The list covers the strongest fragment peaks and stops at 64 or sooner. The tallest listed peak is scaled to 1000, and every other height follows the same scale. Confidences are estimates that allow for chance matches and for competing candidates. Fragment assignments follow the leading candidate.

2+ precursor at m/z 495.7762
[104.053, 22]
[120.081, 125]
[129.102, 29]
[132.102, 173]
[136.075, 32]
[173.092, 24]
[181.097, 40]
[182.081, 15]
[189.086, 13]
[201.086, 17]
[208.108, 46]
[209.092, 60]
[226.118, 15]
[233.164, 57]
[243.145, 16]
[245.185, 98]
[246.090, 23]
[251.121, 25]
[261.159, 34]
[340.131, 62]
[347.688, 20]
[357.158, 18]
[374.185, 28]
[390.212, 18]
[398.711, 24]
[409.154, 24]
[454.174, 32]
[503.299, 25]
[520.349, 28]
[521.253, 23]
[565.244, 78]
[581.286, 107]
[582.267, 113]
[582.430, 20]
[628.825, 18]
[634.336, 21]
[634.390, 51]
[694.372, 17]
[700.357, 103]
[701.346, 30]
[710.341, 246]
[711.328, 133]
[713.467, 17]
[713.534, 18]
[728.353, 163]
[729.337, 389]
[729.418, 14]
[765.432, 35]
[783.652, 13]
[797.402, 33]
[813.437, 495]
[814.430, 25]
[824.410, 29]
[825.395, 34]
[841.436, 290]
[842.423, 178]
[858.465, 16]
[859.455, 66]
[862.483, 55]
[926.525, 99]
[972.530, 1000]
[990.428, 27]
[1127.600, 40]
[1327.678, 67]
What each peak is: 104.053 -> Imm-M, 120.081 -> Imm-F, 132.102 -> y1+, 208.108 -> b2-H2O+, 209.092 -> b2-NH3+, 226.118 -> b2+, 233.164 -> int FL-CO, 243.145 -> int NK, 245.185 -> y2+, 246.090 -> int MN, 261.159 -> int FL, 340.131 -> b3-NH3+, 357.158 -> b3+, 374.185 -> int MNK, 390.212 -> int NKF, 454.174 -> b4-NH3+, 503.299 -> int NKFL, 520.349 -> y4+, 521.253 -> int MNKF, 581.286 -> b5-H2O+, 582.267 -> b5-NH3+, 634.390 -> y5+, 728.353 -> b6-H2O+, 729.337 -> b6-NH3+, 765.432 -> y6+, 841.436 -> b7-H2O+, 842.423 -> b7-NH3+, 859.455 -> b7+, 862.483 -> y7+
Call: QPMNKFLL
Conf.: confident, 99%
Other candidates: none close
Calculated monoisotopic mass: 989.5368 Da
Mass error: +1.0 ppm
Share of listed intensity explained: 45%
Bonds covered: 6 of 7
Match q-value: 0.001
From protein: Mitogen-activated protein kinase kinase kinase kinase 1 (MAP4K1, Q92918)
Position in protein: 638-645
Species: Homo sapiens

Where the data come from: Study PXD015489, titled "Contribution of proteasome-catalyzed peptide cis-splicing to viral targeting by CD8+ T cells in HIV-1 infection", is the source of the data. The origin of the sample is Homo sapiens. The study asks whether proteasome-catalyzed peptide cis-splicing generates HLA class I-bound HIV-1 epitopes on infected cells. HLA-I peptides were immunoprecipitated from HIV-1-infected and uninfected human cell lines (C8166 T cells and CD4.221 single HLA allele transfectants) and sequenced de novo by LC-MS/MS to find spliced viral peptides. The sample: strain: C8166; material: T cell line cells; treatment: HIV-1 IIIB infection; extract: HLA class I-bound peptides (W6/32 immunoprecipitation). Measurement was carried out with no protease digestion. Run on Orbitrap Fusion Lumos.